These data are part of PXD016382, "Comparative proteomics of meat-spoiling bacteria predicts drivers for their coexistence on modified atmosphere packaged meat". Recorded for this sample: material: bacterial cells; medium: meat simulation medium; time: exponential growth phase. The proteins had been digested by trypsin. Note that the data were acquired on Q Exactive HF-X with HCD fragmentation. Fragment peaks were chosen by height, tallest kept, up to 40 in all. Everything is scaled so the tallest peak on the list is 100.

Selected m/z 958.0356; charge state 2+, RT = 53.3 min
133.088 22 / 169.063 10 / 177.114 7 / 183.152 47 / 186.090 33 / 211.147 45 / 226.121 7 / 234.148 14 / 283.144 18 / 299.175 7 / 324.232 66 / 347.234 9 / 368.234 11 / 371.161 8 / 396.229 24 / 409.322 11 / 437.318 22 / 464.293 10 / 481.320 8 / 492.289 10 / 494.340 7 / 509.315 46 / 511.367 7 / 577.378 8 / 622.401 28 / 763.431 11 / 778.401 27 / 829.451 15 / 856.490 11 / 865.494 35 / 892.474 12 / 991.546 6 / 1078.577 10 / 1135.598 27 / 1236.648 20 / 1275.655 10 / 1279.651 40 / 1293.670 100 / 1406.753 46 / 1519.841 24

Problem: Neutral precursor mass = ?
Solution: That works out to 1914.057 Da: (m/z − 1.00728) × 2.

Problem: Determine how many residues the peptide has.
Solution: A total of 19 residues.

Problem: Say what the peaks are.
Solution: 169.063 is b2-NH3; 183.152 is int PI-CO; 186.090 is b2; 211.147 is int PI; 226.121 is int QP; 234.148 is y2; 283.144 is b3; 324.232 is int PIL; 347.234 is y3; 368.234 is a4; 396.229 is b4; 437.318 is int PILI; 481.320 is a5; 492.289 is b5-NH3; 494.340 is int PILIG; 509.315 is b5; 622.401 is b6; 763.431 is y7; 856.490 is y17-H2O^2; 865.494 is y17^2; 892.474 is y8; 991.546 is y9; 1078.577 is y10; 1135.598 is y11; 1236.648 is y12; 1275.655 is y13-H2O; 1293.670 is y13; 1406.753 is y14; 1519.841 is y15

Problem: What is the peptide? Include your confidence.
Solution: GQPILIGTGSVESSELLSK
Confidence: firm
Other contenders: nothing close

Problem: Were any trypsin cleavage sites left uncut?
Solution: Missed cleavages: none.

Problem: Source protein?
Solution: Protein translocase subunit SecA (secA, A0AB35G0V7, Leuconostoc gelidum), residues 445 to 463 (not unique: other genes encoding it, 1).

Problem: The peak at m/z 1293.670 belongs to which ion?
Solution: The annotation at m/z 1293.670 is y13, which stands for the last 13 residues (GTGSVESSELLSK), charge 1+.

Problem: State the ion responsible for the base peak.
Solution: Ion: y13. m/z: 1293.670. Corresponds to the last 13 residues (GTGSVESSELLSK), charge 1+.